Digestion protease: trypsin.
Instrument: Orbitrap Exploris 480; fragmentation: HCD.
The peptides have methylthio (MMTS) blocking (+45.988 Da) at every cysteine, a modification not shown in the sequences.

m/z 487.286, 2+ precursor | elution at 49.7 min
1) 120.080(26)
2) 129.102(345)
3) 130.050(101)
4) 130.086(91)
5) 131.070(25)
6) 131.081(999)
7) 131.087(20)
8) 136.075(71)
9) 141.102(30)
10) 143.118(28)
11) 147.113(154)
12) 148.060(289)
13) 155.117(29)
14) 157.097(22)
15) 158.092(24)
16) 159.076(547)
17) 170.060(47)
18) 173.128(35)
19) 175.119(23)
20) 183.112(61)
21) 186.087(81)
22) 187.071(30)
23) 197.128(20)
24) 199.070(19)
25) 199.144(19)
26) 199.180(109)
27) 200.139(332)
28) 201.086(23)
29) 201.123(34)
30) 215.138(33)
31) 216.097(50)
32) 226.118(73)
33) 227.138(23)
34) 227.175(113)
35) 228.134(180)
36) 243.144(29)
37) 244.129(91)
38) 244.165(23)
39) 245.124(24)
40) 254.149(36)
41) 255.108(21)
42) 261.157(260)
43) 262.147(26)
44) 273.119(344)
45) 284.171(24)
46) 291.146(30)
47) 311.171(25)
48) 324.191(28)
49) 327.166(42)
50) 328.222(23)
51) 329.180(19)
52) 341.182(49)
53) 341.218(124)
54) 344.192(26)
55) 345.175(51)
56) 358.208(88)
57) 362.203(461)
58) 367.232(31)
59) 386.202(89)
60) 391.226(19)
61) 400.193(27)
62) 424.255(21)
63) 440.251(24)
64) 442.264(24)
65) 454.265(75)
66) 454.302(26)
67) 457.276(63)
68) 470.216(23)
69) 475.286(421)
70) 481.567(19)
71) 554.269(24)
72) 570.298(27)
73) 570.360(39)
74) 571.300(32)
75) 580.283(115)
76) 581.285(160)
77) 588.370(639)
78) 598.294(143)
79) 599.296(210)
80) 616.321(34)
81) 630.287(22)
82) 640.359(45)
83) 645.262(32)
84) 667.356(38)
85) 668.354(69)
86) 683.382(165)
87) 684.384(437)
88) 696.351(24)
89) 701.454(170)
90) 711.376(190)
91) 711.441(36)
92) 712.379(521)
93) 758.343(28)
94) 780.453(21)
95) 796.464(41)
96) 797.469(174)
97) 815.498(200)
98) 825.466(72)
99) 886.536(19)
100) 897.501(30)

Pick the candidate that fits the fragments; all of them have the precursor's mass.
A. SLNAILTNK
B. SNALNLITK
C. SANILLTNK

Answer: C
Number of matched b and y ions: 8 for A, 6 for B and 11 for C.

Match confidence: almost certain
Interpreted peaks:
- 147.113: y1
- 261.157: y2
- 362.203: y3
- 475.286: y4
- 588.370: y5
- 701.454: y6
- 815.498: y7
- 886.536: y8
- 159.076: b2
- 273.119: b3
- 386.202: b4
- 129.102: y1-H2O
- 130.086: y1-NH3
- 243.144: y2-H2O
- 244.129: y2-NH3
- 344.192: y3-H2O
- 345.175: y3-NH3
- 457.276: y4-H2O
- 570.360: y5-H2O
- 255.108: b3-H2O
- 131.081: a2
- 245.124: a3
- 358.208: a4
- 158.092: internal AN-CO
- 186.087: internal AN
- 197.128: internal LT-H2O
- 199.180: internal IL-CO
- 200.139: internal NI-CO
- 215.138: internal LT
- 216.097: internal TN
- 227.175: internal IL
- 228.134: internal NI
- 311.171: internal LTN-H2O
- 328.222: internal LLT
- 329.180: internal LTN
- 341.218: internal NIL
- 442.264: internal LLTN
- 454.302: internal NILL